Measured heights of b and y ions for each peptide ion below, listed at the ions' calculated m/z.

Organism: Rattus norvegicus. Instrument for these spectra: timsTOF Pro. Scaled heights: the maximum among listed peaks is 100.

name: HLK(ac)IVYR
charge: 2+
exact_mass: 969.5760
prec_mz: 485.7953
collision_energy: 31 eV
x: [251.150, 338.182, 421.256, 437.251, 534.340, 550.335, 633.408, 720.440, 833.524]
i: [51.2, 12.6, 26.4, 19.5, 36.6, 36.6, 13.8, 80.5, 100.0]
ion: ["b2", "y2", "b3", "y3", "b4", "y4", "b5", "y5", "y6"]

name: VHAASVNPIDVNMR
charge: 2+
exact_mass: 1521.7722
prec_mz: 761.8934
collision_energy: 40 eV
x: [237.135, 308.172, 379.209, 420.202, 466.241, 519.271, 565.309, 634.298, 679.352, 776.405, 844.435, 889.489, 958.477, 1004.516, 1057.546, 1103.584, 1144.578, 1215.615, 1217.627, 1286.652]
i: [83.2, 45.4, 43.7, 59.7, 48.7, 42.8, 51.3, 21.0, 42.0, 18.5, 85.7, 16.0, 56.3, 44.5, 60.5, 18.5, 36.1, 100.0, 37.8, 23.5]
ion: ["b2", "b3", "b4", "y3", "b5", "y4", "b6", "y5", "b7", "b8", "y7", "b9", "y8", "b10", "y9", "b11", "y10", "y11", "b12", "y12"]

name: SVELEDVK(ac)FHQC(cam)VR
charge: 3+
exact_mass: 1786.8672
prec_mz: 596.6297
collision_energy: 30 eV
x: [316.150, 423.706, 429.234, 434.218, 508.758, 558.277, 558.293, 562.277, 615.806, 680.327, 699.336, 736.869, 801.391, 846.404, 1016.509, 1115.578]
i: [52.9, 52.9, 35.3, 43.4, 52.2, 74.3, 82.4, 28.7, 55.1, 100.0, 24.3, 89.0, 59.6, 28.7, 49.3, 14.0]
ion: ["b3", "y6++", "b4", "y3", "y7++", "b5", "y8++", "y4", "y9++", "y10++", "y5", "y11++", "y12++", "y6", "y7", "y8"]